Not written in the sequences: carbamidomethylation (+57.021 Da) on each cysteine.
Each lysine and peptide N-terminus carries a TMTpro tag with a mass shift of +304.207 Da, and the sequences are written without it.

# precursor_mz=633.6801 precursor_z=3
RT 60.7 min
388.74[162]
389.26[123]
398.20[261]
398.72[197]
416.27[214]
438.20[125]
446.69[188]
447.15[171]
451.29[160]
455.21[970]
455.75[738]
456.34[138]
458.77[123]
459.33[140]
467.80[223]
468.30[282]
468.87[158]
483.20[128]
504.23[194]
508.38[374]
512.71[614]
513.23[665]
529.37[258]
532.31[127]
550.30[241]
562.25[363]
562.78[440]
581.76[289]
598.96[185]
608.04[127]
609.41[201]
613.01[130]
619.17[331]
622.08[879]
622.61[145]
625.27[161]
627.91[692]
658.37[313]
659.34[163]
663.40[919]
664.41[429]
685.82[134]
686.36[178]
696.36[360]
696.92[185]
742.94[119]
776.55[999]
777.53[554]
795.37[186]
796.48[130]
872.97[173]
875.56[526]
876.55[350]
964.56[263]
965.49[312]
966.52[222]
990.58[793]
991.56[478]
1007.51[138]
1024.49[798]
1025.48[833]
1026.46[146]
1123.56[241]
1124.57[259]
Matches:
  GSTLLVN(deam)NHELSGPR - 0.90
  GSTLLVNN(deam)HELSGPR - 0.10
These differ only in where the modification sits.
Molecular formula: C75[13C]7H136N22[15N]2O27
Theoretical neutral mass: 1898.0182 Da
Precursor error: +0.1 ppm
Matched intensity: 53%
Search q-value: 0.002
Source protein: Secreted protein (KY5_1819c, A0A291Q5S1)
Protein positions: 110-124
Taxon: Streptomyces formicae
Neutral mass: 1898.018 Da
Order not fixed by the main ion series: G1-T3, S12-R15
Ion assignments (first sequence): {"y7²⁺ or y4-H2O": 398.20, "y4": 416.27, "y8²⁺": 455.21, "y9²⁺": 512.71, "y5": 529.37, "b3-H2O": 532.31, "b3": 550.30, "y10²⁺": 562.78, "y11²⁺": 619.17, "prec-H2O³⁺": 627.91, "y6": 658.37, "y6 iso1": 659.34, "b4": 663.40, "b4 iso1": 664.41, "b10²⁺": 686.36, "b5": 776.55, "b5 iso1": 777.53, "y7": 795.37, "b6": 875.56, "b6 iso1": 876.55, "b7": 990.58, "b7 iso1": 991.56, "y9-NH3": 1007.51, "y9": 1024.49, "y10": 1123.56}

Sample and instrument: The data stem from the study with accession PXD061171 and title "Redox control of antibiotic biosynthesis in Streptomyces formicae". The sample is from Streptomyces formicae. Conditions of this sample: material: whole-cell biomass; medium: SFM agar; time: 5 days growth. Digestion: trypsin. Data were collected with CID fragmentation on Orbitrap Eclipse. Fragment m/z values are accurate only to about 0.5.